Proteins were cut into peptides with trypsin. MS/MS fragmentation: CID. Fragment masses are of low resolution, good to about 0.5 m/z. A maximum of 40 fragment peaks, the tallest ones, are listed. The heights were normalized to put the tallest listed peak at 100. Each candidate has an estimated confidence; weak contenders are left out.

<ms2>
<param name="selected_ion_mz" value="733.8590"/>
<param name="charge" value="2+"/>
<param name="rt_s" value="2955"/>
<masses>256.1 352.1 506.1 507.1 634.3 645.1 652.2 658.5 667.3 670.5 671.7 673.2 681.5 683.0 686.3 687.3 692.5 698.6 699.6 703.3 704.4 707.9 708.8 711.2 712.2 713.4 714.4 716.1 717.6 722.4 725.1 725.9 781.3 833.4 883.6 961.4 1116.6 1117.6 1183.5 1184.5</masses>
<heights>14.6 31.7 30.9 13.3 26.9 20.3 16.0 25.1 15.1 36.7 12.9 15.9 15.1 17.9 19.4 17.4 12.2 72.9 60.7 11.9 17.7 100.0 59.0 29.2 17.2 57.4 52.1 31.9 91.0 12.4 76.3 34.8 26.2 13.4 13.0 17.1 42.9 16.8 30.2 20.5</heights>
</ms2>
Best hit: (cam)-ILTSDVFQGC(cam)NR, toss-up, 40%
Measured neutral mass: 1465.703 Da
Peak identities: 506.1 -> y4 | 634.3 -> y5 | 781.3 -> y6 | 1183.5 -> y10 | 686.3 -> b6 | 833.4 -> b7 | 961.4 -> b8 | 256.1 -> a2 | 725.1 -> p-H2O++ | 507.1 -> y4 13C | 1184.5 -> y10 13C